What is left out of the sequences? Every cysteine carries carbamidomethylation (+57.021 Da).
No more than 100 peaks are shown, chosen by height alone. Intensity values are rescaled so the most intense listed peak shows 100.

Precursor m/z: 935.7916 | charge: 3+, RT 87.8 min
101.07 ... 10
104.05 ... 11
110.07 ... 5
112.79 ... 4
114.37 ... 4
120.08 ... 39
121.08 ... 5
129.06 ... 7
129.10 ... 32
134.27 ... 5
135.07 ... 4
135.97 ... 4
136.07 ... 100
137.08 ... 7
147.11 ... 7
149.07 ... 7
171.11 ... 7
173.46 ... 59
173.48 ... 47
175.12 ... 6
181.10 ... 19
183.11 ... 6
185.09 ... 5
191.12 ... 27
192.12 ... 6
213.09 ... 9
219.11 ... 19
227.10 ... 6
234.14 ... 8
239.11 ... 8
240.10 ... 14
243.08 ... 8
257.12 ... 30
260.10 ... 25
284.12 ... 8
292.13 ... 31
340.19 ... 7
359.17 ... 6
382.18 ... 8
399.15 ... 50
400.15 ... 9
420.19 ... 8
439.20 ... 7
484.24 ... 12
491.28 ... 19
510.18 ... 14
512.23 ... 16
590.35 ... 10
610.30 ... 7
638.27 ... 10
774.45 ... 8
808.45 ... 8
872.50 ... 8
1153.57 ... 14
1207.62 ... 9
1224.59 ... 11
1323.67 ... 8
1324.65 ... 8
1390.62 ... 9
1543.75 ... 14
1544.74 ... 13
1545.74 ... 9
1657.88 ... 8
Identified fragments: Q immonium at 101.07, F immonium at 120.08, F immonium 13C at 121.08, y1-H2O at 129.10, Y immonium at 136.07, Y immonium 13C at 137.08, y1 at 147.11, a2 at 191.12, a2 13C at 192.12, b2 at 219.11, y2 at 234.14, int(PDA) at 284.12, b3 at 382.18, int(PDAD) at 399.15, int(PDAD) 13C at 400.15, int(YQQ) at 420.19, int(FYQ) at 439.20, y4 at 491.28, int(PDADI) at 512.23, y5 at 590.35, y7 at 808.45, y10 at 1153.57, y11 at 1224.59, y12 at 1323.67, y14 at 1543.75
Sequences that fit:
#1 AFYQQPDADIIGYVASEEAFVKESK, high, 90%
Modified residues: none; Formula: C128H189N29O42; Monoisotopic mass: 2804.3545 Da; Precursor error: -0.5 ppm; Bond coverage: 11 of 24; Protein's organism: Homo sapiens; Order not shown by the fragments: A1-F2, Q4-I11, G12-Y13, S16-E18, A19-F20, K22-E23

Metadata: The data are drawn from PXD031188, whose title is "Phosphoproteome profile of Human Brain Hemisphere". The sample was prepared from Homo sapiens. Tissue lysis with protease/phosphatase inhibitors, DTT/iodoacetamide, trypsin digestion, desalting, TiO2 phosphopeptide enrichment; label-free LC-MS/MS on Orbitrap Fusion, MaxQuant analysis. Conditions of this sample: material: brain, frontal cortex; hemisphere: right; extract: TiO2 phosphopeptide enrichment. Protein digestion was performed with trypsin. Fragment spectra were generated by HCD and measured on Orbitrap Fusion.